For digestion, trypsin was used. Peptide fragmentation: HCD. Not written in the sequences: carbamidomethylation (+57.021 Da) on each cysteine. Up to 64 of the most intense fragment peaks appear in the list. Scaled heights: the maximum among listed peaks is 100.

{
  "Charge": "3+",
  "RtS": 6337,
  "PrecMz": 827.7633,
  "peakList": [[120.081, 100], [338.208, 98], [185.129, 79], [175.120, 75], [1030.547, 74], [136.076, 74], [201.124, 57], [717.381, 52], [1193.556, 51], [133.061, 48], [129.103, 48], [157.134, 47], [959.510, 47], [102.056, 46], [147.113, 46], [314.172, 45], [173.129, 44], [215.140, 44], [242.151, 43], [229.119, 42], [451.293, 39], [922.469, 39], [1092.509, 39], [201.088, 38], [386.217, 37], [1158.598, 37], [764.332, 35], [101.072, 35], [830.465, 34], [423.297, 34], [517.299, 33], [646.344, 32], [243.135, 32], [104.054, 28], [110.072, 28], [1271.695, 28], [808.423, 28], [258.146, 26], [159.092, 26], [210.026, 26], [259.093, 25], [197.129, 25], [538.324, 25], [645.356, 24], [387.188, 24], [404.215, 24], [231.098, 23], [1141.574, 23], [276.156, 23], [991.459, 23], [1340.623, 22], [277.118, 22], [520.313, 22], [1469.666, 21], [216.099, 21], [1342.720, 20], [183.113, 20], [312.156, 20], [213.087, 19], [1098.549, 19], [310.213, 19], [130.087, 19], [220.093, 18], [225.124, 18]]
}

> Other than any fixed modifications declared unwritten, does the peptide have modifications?
Yes; cyclisation to pyroglutamate on the N-terminus.

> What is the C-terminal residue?
It is lysine (K).

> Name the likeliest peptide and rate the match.
1. [-17.0265]-QLLLSADSGAEAALQAELAEIQEK, 99%

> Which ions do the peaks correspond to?
b3	338.208
y9	1030.547
y6	717.381
y1-H2O	129.103
y8	959.510
immonium E	102.056
y1	147.113
AEL internal	314.172
b4	451.293
y10	1158.598
immonium Q	101.072
y7	830.465
a4	423.297
y4	517.299
y5	646.344
y11	1271.695
y2-H2O	258.146
a2	197.129
b5	538.324
y3-NH3	387.188
y3	404.215
y10-NH3	1141.574
y2	276.156
b5-H2O	520.313
SGA internal	216.099
y12	1342.720
a3	310.213
y1-NH3	130.087
b2	225.124

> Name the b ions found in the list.
b2, b3, b4 and b5.

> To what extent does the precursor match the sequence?
Referenced to the computed m/z of 827.7621, the error is +1.4 ppm.